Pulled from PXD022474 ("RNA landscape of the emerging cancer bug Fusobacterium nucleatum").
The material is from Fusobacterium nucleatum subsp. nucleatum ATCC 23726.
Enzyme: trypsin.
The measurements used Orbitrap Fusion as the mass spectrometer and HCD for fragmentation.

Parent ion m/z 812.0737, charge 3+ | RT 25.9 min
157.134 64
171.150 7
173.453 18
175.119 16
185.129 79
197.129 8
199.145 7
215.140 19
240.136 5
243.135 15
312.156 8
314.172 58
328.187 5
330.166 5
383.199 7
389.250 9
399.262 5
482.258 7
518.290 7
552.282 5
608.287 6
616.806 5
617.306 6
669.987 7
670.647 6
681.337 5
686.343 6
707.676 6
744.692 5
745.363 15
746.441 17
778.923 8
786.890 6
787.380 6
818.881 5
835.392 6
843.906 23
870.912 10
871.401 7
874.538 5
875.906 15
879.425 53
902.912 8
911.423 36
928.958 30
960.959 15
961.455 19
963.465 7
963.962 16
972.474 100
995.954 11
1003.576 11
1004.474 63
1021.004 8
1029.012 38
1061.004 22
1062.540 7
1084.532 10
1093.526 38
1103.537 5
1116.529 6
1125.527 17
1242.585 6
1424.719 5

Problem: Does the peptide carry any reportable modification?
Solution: Yes, as follows: oxidation on M9.

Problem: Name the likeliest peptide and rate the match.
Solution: ALEISVANM(+15.99)KEEWNREETLR 0.99

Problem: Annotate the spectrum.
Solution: y1 at 175.12; y3 at 389.25; y4 at 518.29; y8 at 1103.54; y8++ at 552.28; y9++ at 616.81; y10++ at 681.34; y11++ at 745.36; y12++ at 818.88; y13++ at 875.91; y14++ at 911.42; y15++ at 960.96; y16++ at 1004.47; y17++ at 1061.00; y17+++ at 707.68; y18++ at 1125.53; b2 at 185.13; b3 at 314.17; y9-NH3++ at 608.29; y12-CH4SO++ at 786.89; y13-CH4SO++ at 843.91; y14-CH4SO++ at 879.43; y14-NH3++ at 902.91; y15-CH4SO++ at 928.96; y16-CH4SO++ at 972.47; y16-NH3++ at 995.95; y17-CH4SO++ at 1029.01; y18-H2O++ at 1116.53; a2 at 157.13; int(TL-H2O) at 197.13; int(TL) at 215.14; int(EIS-H2O) at 312.16; int(EIS) at 330.17; y9++ 13C at 617.31; y15++ 13C at 961.46